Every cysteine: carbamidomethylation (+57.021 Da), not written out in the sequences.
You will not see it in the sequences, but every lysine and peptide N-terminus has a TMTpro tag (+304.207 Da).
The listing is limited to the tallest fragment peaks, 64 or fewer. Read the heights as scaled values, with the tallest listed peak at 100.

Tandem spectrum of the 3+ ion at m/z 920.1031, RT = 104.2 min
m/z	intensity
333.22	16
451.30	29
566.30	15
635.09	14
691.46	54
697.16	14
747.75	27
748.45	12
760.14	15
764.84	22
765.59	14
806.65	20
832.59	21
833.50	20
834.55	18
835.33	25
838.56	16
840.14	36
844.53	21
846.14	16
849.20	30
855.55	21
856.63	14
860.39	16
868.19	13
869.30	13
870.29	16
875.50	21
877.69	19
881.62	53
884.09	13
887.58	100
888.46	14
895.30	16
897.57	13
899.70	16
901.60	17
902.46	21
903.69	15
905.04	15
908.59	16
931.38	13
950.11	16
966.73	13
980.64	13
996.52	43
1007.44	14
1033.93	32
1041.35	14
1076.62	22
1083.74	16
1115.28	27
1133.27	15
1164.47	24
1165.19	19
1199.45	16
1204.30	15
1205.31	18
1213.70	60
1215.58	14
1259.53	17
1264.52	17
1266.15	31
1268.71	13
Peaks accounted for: 333.22 -> y3 | 860.39 -> y7 | 931.38 -> y8 | 1264.52 -> y11 | 838.56 -> y15(2+) | 881.62 -> y16(2+) | 1033.93 -> y19(2+) | 897.57 -> b5 | 996.52 -> b6 | 1083.74 -> b7 | 1268.71 -> b9 | 691.46 -> b10(2+) | 849.20 -> b13(2+) | 950.11 -> b15(2+) | 1213.70 -> b19(2+) | 1115.28 -> b18-98(2+) | 840.14 -> b13-18(2+) or b4 | 1164.47 -> b18(2+) or b19-98(2+) | 887.58 -> prec-98(3+)
Leading candidate: LCDFGVSGQLIDSMANS[Phospho]FVGTR, 85%
Calculated monoisotopic mass: 2757.2828 Da
Backbone bonds with an ion: 11 of 21
Neutral mass: 2757.287 Da
Residues the ladder does not order: L1-D3, F4-G5, G8-Q9, D12-S13, N16-V19, G20-R22

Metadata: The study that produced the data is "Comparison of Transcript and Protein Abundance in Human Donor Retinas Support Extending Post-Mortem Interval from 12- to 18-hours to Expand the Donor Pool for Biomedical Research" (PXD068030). Source species: Homo sapiens. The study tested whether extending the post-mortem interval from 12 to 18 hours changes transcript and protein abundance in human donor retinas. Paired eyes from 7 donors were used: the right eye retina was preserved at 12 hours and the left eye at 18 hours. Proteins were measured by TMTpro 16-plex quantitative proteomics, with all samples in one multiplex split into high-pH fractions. Sample details: material: retina (macular punch inferior to fovea); mixed in multiplex: post-mortem interval 12 h and 18 h, 7 donors; fraction: high pH fraction 27% acetonitrile. The protease here was trypsin. Data were collected with CID fragmentation on Orbitrap Eclipse. MS2 resolution: low (0.5 m/z tolerance).